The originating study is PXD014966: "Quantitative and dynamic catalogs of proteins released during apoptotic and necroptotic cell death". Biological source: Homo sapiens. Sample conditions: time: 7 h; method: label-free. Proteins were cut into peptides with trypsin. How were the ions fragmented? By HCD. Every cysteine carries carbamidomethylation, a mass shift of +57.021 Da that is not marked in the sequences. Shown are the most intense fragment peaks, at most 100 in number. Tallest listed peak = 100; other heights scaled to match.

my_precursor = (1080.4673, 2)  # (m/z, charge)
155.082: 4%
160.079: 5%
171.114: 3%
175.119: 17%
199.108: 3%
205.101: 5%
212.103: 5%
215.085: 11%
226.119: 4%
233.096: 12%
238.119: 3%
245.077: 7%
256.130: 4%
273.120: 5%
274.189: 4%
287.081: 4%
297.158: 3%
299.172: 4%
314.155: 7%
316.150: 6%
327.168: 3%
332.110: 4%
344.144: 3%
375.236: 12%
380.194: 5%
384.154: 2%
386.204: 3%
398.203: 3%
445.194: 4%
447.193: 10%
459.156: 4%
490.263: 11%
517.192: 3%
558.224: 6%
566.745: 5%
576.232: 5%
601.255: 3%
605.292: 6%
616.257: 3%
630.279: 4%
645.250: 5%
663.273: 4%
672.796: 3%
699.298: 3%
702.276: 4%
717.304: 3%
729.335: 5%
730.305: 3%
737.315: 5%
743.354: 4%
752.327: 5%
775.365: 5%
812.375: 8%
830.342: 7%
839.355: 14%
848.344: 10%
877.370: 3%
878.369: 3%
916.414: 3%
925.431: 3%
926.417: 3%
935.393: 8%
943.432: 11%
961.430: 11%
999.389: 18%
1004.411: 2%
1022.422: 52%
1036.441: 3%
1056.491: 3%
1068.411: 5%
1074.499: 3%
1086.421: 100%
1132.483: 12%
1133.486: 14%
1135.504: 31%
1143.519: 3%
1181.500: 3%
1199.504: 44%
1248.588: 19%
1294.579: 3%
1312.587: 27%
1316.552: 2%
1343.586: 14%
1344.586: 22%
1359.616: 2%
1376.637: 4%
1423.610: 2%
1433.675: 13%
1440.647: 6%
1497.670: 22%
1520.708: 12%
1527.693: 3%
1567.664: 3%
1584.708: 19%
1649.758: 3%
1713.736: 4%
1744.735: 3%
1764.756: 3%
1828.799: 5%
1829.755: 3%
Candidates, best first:
1. MTVDESGQLISCSM[+15.9949]DDTVR | 99%
Error: +0.9 ppm
Share of listed intensity explained: 73%
Cleavages seen: 16 of 18
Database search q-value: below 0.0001
Source protein: WD repeat-containing protein 1 (WDR1, O75083)
Protein's organism: Homo sapiens
Neutral mass: 2158.920 Da
Stretches of unproven order: M1-T2, V3-D4
Marked peaks:
175.119	y(1)
274.189	y(2)
375.236	y(3)
490.263	y(4)
605.292	y(5)
752.327	y(6)
839.355	y(7)
999.389	y(8)
1086.421	y(9)
1199.504	y(10)
1312.587	y(11)
1440.647	y(12)
1497.670	y(13)
1584.708	y(14)
1713.736	y(15)
233.096	b(2)
447.193	b(4)
576.232	b(5)
663.273	b(6)
848.344	b(8)
961.430	b(9)
935.393	y(8)-CH4SO
1022.422	y(9)-CH4SO
1068.411	y(9)-H2O
1135.504	y(10)-CH4SO
1181.500	y(10)-H2O
1248.588	y(11)-CH4SO
1294.579	y(11)-H2O
1423.610	y(12)-NH3
1433.675	y(13)-CH4SO
1520.708	y(14)-CH4SO
1567.664	y(14)-NH3
215.085	b(2)-H2O
314.155	b(3)-H2O
558.224	b(5)-H2O
645.250	b(6)-H2O
702.276	b(7)-H2O
830.342	b(8)-H2O
943.432	b(9)-H2O
1056.491	b(10)-H2O
205.101	a(2)
245.077	internal DE
273.120	internal SGQ
299.172	internal GQL
316.150	internal TVD
332.110	internal DES
344.144	internal VDE
386.204	internal SGQL
445.194	internal TVDE